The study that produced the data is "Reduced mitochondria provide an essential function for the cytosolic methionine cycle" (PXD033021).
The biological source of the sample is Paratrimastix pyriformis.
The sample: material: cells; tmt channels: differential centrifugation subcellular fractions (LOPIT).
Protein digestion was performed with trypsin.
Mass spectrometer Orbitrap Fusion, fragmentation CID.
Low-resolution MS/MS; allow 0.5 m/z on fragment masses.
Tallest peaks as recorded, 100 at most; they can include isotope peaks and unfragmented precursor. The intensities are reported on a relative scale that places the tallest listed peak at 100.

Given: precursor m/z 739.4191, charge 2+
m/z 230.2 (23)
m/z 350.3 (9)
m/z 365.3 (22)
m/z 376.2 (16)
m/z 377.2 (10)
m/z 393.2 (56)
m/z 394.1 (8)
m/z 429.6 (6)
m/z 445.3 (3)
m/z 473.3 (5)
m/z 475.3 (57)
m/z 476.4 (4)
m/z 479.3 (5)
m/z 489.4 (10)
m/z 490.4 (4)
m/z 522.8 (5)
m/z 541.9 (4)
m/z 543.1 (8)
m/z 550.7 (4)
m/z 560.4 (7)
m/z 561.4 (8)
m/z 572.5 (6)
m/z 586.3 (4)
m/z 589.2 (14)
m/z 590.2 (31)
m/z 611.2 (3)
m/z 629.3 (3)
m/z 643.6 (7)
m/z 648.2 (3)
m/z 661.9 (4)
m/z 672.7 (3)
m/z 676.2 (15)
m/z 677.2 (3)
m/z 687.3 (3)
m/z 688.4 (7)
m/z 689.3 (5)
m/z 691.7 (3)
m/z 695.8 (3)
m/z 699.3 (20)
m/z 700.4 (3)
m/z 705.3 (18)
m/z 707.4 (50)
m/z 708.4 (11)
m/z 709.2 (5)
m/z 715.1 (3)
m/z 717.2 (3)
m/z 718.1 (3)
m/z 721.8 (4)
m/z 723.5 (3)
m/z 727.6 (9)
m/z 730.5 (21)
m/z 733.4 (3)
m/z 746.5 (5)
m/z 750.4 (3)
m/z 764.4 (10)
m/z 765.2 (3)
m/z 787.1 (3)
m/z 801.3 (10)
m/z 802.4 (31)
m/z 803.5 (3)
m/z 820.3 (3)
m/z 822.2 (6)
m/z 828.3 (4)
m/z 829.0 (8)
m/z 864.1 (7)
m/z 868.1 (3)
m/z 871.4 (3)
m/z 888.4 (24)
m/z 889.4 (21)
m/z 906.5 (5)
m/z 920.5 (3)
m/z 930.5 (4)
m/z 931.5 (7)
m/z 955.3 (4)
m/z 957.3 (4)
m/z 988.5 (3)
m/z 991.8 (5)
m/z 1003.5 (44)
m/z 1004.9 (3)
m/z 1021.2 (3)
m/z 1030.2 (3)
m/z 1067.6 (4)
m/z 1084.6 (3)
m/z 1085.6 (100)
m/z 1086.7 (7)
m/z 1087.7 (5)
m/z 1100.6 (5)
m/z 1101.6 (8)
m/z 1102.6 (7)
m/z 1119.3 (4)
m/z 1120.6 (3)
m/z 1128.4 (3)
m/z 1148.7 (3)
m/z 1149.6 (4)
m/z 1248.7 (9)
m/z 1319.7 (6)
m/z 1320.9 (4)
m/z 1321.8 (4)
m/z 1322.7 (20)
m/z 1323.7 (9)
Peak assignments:
| m/z | ion |
|---|---|
| 376.2 | y1+ +K[TMT6plex] |
| 475.3 | y2+ +V |
| 590.2 | y3+ +D |
| 705.3 | y4+ +D |
| 802.4 | y5+ +P |
| 988.5 | y7+ +VS |
| 1085.6 | y8+ +P |
| 393.2 | b1+ +[TMT6plex]-Y |
| 589.2 | b3+ +PV |
| 676.2 | b4+ +S |
| 888.4 | b6+ +PD |
| 1003.5 | b7+ +D |
| 687.3 | y4-H2O+ |
| 365.3 | a1+ |
| 561.4 | a3+ |
| 730.5 | parent-H2O++ |
| 394.1 | b1+ isotope |
| 476.4 | y2+ isotope |
| 677.2 | b4+ isotope |
| 803.5 | y5+ isotope |
| 1086.7 | y8+ isotope |
Likeliest peptide: [TMT6plex]-YPVSPDDVK[TMT6plex]
Estimated confidence: 99%
Molecular formula: C62[13C]8H110N12[15N]2O20
Monoisotopic mass: 1476.8230 Da
Error: +0.4 ppm
Bond coverage: 8 of 8
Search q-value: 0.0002
Source protein: Proteasome activator Blm10 middle HEAT repeats region domain-containing protein (PAPYR_5484, A0ABQ8UKH7)
Measured neutral mass: 1476.824 Da
Order taken from the database: none